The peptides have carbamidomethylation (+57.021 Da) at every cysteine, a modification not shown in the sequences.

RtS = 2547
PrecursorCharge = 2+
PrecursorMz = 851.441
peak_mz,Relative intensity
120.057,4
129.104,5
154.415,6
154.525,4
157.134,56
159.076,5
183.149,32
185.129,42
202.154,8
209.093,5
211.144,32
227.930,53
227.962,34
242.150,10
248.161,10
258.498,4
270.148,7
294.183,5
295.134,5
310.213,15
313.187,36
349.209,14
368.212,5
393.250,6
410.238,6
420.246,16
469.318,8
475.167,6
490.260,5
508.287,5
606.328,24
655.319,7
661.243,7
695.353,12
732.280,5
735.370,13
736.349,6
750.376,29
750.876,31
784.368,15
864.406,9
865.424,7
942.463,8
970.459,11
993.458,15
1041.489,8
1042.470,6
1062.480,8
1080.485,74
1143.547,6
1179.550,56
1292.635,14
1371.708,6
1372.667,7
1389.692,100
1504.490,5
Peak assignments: 1389.692 y_12, 1080.485 y_9, 1179.550 y_10, 157.134 a_2, 185.129 b_2, 313.187 b_3, 211.144 internal PI, 183.149 internal PI-CO, 750.876 y_13-H2O^2+ isotope, 750.376 y_13-H2O^2+, 606.328 y_5, 420.246 y_4, 310.213 internal PIV, 993.458 y_8, 1292.635 y_11, 349.209 y_3, 735.370 y_6, 695.353 y_12^2+, 242.150 internal LQ, 248.161 y_2, 864.406 y_7, 1062.480 y_9-H2O, 1372.667 y_12-NH3, 475.167 internal SEEE, 410.238 b_4, 129.104 y_1-H2O
Putative peptide: ALQPIVSEEEWATTK 99%
PTMs: none; Molecular formula: C76H120N18O26; Monoisotopic mass: 1700.8621 Da; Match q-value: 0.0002; Protein match: Carnitine O-acetyltransferase (Crat, A0AAX6PDB6); Protein's organism: Heterocephalus glaber; Precursor neutral mass: 1700.867 Da

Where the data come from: Organisms in this study: Mus musculus and Heterocephalus glaber. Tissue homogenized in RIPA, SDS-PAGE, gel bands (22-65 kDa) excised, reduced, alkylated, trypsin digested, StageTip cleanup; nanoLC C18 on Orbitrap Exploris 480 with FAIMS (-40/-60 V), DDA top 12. Sample details: extract: in-gel tryptic digest. Digested with trypsin. The measurements used Orbitrap Exploris 480 as the mass spectrometer and HCD for fragmentation.